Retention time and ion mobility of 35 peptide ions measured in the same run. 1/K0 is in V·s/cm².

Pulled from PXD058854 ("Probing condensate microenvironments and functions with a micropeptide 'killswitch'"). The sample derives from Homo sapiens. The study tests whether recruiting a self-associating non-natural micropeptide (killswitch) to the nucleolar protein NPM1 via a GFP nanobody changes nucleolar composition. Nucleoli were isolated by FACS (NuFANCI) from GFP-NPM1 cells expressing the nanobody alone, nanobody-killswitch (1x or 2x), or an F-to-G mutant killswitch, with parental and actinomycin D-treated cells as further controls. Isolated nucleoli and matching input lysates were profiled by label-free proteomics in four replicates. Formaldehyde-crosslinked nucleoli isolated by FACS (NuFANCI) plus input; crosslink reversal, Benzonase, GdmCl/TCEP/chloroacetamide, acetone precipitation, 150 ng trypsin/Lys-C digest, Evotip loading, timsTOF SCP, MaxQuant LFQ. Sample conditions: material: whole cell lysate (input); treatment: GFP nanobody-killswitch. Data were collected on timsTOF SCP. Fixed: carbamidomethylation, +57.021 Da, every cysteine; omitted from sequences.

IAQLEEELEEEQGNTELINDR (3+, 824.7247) RT 41.3 min; 1/K0 = 1.002
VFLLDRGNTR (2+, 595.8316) RT 27.2 min; 1/K0 = 0.933
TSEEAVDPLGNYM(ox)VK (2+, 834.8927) RT 33.6 min; 1/K0 = 1.051
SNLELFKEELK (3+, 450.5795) RT 35.2 min; 1/K0 = 0.799
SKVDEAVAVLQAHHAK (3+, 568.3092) RT 24.7 min; 1/K0 = 0.887
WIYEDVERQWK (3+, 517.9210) RT 37.6 min; 1/K0 = 0.813
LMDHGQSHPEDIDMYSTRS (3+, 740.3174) RT 22.8 min; 1/K0 = 0.932
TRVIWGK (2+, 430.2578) RT 18.1 min; 1/K0 = 0.763
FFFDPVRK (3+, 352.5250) RT 34.8 min; 1/K0 = 0.680
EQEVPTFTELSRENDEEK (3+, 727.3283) RT 32.2 min; 1/K0 = 0.954
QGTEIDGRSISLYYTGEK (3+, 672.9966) RT 33.6 min; 1/K0 = 0.867
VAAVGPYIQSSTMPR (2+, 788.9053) RT 32.5 min; 1/K0 = 1.071
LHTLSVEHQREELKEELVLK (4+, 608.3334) RT 30.9 min; 1/K0 = 0.865
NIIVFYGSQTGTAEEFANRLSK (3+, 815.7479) RT 45.4 min; 1/K0 = 1.054
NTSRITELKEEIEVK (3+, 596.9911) RT 28.6 min; 1/K0 = 0.886
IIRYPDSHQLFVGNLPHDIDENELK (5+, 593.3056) RT 41.2 min; 1/K0 = 0.939
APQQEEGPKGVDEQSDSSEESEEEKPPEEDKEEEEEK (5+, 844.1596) RT 15.2 min; 1/K0 = 0.992
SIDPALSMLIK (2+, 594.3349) RT 48.4 min; 1/K0 = 0.896
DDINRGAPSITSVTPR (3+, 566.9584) RT 27.3 min; 1/K0 = 0.877
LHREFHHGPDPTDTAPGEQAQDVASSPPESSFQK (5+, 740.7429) RT 24.0 min; 1/K0 = 0.984
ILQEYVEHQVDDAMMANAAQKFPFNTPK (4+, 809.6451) RT 48.1 min; 1/K0 = 1.052
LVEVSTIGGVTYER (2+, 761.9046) RT 35.2 min; 1/K0 = 1.031
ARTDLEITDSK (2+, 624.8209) RT 17.3 min; 1/K0 = 0.928
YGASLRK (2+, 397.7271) RT 11.4 min; 1/K0 = 0.767
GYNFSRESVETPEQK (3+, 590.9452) RT 19.3 min; 1/K0 = 0.861
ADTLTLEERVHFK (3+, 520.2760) RT 29.8 min; 1/K0 = 0.784
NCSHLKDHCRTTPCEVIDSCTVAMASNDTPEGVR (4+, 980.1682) RT 28.2 min; 1/K0 = 1.107
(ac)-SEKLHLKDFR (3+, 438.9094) RT 43.0 min; 1/K0 = 0.763
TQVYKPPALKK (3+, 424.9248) RT 16.5 min; 1/K0 = 0.711
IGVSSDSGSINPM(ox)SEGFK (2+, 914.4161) RT 36.5 min; 1/K0 = 1.099
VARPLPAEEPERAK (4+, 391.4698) RT 14.4 min; 1/K0 = 0.726
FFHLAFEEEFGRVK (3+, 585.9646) RT 44.0 min; 1/K0 = 0.886
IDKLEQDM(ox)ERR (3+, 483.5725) RT 16.3 min; 1/K0 = 0.755
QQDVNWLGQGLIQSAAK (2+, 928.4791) RT 45.2 min; 1/K0 = 1.149
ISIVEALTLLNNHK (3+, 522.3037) RT 54.8 min; 1/K0 = 0.823